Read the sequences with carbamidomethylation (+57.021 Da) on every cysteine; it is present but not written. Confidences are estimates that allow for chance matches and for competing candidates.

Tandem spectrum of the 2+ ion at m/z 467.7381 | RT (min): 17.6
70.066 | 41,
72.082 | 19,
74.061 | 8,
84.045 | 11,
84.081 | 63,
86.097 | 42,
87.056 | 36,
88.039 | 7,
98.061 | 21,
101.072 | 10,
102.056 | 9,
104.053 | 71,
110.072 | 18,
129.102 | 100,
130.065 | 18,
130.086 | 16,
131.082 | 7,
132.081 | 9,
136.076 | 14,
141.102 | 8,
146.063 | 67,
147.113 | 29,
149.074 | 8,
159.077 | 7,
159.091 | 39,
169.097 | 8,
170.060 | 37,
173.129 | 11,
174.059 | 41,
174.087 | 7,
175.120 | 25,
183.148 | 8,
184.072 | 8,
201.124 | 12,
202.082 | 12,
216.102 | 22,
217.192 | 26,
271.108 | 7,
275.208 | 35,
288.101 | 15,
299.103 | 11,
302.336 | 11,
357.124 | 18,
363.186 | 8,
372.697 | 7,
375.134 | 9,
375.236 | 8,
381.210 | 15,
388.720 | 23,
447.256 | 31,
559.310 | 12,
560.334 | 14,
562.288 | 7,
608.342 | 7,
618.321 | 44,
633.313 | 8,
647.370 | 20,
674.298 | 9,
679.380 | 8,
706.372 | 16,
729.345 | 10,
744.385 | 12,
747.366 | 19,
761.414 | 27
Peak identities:
  84.081 Imm-K-17
  86.097 Imm-L/I
  87.056 Imm-N
  88.039 Imm-D
  104.053 Imm-M
  129.102 y1-18
  130.086 y1-17
  146.063 a1
  147.113 y1
  174.059 b1
  275.208 y2
  288.101 b2
  357.124 b3-18
  372.697 y7-17(2+)
  375.134 b3
  381.210 y7(2+)
  447.256 y4
  560.334 y5
  647.370 y6
  744.385 y7-17
  761.414 y7
Candidate sequences:
1) [Acetyl]-MNSIGDKK | 99%
Modified residues: acetylation on the N-terminus; Theoretical neutral mass: 933.4590 Da; Intensity explained: 52%; Cleavages seen: 6 of 7; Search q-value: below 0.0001; Protein's organism: Giardia duodenalis; Observed mass: 933.462 Da; Order not fixed by the main ion series: G5-D6

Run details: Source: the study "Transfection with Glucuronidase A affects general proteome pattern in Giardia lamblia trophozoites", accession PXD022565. The sample was sourced from Giardia duodenalis assemblage B. Enzyme: trypsin. Instrument and fragmentation method: Q Exactive HF, HCD.